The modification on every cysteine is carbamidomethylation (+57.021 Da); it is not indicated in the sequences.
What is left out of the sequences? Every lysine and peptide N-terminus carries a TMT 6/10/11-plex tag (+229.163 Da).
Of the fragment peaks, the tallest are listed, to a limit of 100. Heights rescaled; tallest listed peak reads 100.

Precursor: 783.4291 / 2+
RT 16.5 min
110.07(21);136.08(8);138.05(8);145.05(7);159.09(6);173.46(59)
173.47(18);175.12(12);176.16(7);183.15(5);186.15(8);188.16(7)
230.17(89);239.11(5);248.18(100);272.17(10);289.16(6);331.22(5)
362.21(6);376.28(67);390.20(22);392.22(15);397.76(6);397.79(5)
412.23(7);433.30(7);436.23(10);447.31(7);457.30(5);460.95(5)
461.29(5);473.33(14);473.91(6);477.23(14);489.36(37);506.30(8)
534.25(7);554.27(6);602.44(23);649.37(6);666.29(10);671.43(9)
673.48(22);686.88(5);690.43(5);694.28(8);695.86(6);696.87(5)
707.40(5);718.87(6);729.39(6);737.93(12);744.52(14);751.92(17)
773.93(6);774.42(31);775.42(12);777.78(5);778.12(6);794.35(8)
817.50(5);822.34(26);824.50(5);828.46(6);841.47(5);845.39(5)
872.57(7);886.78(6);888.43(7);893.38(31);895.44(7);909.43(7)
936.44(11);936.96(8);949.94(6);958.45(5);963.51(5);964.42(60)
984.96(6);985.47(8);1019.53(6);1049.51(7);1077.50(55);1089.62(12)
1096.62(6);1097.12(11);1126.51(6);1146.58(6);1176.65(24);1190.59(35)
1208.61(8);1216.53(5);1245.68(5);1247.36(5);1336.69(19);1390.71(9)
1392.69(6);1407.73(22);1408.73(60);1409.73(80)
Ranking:
- CSGCQAAILK | 0.99
Calculated monoisotopic mass: 1564.8471 Da; Precursor error: -2.2 ppm; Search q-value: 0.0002; Source protein: Putative GTPase-activating protein (CTHT_0009520, G0S0C4); Protein positions: 217-226; Order not shown by the fragments: none
Peak annotations:
ion	m/z
intact tag	230.17
y1+	376.28
b7+	964.42
b8+	1077.50
y2+	489.36
b9+	1190.59
b6+	893.38
p-H2O++	774.42
b5+	822.34
y9+	1176.65
y3+	602.44
b1+	390.20
y4+	673.48
y5+	744.52
b2+	477.23
y8+	1089.62
a4+	666.29
b4+	694.28
a5+	794.35
b3+	534.25
a8+	1049.51
y6+	872.57
a1+	362.21

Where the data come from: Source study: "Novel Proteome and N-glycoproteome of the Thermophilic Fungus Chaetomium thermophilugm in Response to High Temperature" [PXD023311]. The sample was obtained from Thermochaetoides thermophila. Recorded for this sample: strain: CGMCC 3.17990; material: mycelium; medium: CCM medium; time: 3 days growth; temperature: 30, 50 and 55 °C mixed in one TMT set; fraction: 15. The peptides come from proteins digested with trypsin. How were the spectra acquired? On Q Exactive Plus, using HCD.